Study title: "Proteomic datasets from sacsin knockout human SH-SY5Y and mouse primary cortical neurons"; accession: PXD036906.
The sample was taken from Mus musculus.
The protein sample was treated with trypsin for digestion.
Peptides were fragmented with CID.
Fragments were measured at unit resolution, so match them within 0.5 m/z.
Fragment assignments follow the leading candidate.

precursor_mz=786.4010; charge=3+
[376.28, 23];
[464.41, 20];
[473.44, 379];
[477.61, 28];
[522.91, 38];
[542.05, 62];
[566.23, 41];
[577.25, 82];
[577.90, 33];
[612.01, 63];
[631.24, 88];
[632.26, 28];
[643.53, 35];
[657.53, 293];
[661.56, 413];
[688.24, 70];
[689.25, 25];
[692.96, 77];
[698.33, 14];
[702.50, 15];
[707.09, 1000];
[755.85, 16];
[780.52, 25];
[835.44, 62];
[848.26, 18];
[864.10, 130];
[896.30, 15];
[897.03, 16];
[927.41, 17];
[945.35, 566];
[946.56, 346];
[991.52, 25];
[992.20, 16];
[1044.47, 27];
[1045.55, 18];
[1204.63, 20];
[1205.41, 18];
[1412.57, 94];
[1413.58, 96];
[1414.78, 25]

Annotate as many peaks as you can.
376.28 -> y1; 631.24 -> y4; 688.24 -> y5; 945.35 -> y7; 473.44 -> y7++; 1044.47 -> y8; 522.91 -> y8++; 566.23 -> b3; 477.61 -> b7++; 577.25 -> b9++; 657.53 -> b10++; 1412.57 -> b11; 707.09 -> b11++; 835.44 -> b13++; 864.10 -> b14++; 991.52 -> b17++; 780.52 -> parent-H2O+++; 632.26 -> y4 isotope; 689.25 -> y5 isotope; 1045.55 -> y8 isotope; 1413.58 -> b11 isotope

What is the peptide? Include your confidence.
[+229.1629]-AHQPYGAQAC[+57.0215]VPC[+57.0215]GPGTK[+229.1629] (99%)

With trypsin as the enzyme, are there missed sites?
Missed cleavages: none.

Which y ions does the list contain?
y1, y4, y5, y7 and y8.

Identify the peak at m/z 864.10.
Peak at m/z 864.10, assigned b14++: the first 14 residues (AHQPYGAQACVPCG), charge 2+.